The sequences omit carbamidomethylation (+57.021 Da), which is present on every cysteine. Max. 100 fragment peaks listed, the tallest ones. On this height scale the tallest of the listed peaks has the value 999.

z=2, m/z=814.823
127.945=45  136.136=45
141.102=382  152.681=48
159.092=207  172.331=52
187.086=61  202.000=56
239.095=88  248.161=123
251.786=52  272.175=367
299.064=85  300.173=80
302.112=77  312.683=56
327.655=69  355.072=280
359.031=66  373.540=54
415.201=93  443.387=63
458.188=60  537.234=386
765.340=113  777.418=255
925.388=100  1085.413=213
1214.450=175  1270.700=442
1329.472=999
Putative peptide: LWDECCEVCETK
Confidence: secure
Runners-up: none found
PTMs: only the fixed ones | Molecular formula: C66H101N17O25S3 | Intensity explained: 56% | Cleavages seen: 7 of 11 | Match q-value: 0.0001 | From protein: RING-type E3 ubiquitin transferase (LOC113504135, A0A7E5WMW4) | Location: 746-757 | Precursor neutral mass: 1627.631 Da
Peak labels: 159.092 = immonium W | 248.161 = y2 | 272.175 = a2 | 300.173 = b2 | 302.112 = int. WD | 415.201 = b3 | 537.234 = y4 | 765.340 = y6 | 925.388 = y7 | 1085.413 = y8 | 1214.450 = y9 | 1329.472 = y10

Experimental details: The study's record names Spodoptera frugiperda and Trichoplusia ni. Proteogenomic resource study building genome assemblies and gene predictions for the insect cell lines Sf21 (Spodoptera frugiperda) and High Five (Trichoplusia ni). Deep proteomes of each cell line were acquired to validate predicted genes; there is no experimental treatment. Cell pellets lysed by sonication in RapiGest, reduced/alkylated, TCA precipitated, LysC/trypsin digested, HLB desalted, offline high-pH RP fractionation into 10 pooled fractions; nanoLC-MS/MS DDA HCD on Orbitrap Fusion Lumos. Experimental condition: strain: High Five; material: cells; extract: tryptic peptides, high pH reversed-phase prefractionated; method: MaxQuant Andromeda peak list, HCD FTMS. enzyme=trypsin. Fragment m/z values are singly charged equivalents where a charge could be assigned, and as recorded otherwise.